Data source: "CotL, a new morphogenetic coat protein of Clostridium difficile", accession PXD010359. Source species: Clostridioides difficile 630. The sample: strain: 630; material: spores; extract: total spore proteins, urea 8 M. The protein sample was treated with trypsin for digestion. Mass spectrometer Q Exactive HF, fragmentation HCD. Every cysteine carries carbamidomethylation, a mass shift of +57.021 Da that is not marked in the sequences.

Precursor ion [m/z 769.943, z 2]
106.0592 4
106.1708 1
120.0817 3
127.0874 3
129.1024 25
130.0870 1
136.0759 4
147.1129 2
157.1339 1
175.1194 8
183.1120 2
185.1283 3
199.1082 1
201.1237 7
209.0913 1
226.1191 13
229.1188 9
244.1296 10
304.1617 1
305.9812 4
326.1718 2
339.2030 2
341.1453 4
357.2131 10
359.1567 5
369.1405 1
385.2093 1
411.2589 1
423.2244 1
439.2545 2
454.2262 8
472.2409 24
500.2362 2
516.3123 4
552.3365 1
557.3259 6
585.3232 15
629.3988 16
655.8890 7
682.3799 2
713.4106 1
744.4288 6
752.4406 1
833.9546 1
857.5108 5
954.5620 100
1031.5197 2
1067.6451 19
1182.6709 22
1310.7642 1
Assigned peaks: 175.1194 [y1 +R], 304.1617 [y2 +E], 516.3123 [y4 +LV], 629.3988 [y5 +I], 744.4288 [y6 +D], 857.5108 [y7 +L], 954.5620 [y8 +P], 1067.6451 [y9 +L], 1182.6709 [y10 +D], 1310.7642 [y11 +K], 655.8890 [y11++], 229.1188 [b2 +ID], 357.2131 [b3 +K], 472.2409 [b4 +D], 585.3232 [b5 +L], 682.3799 [b6 +P], 339.2030 [b3-H2O], 454.2262 [b4-H2O], 201.1237 [a2], 557.3259 [a5], 244.1296 [int. DK], 326.1718 [int. DLP], 359.1567 [int. DKD], 439.2545 [int. DLPL], 552.3365 [int. PLDIL]
Call: IDKDLPLDILVER
Chance of being right: 99%
PTMs: none
Molecular formula: C69H119N17O22
Explained intensity: 77%
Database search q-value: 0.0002
Organism: Clostridioides difficile
Observed mass: 1537.871 Da
Residues whose order the peaks leave open: I1-D2, L10-V11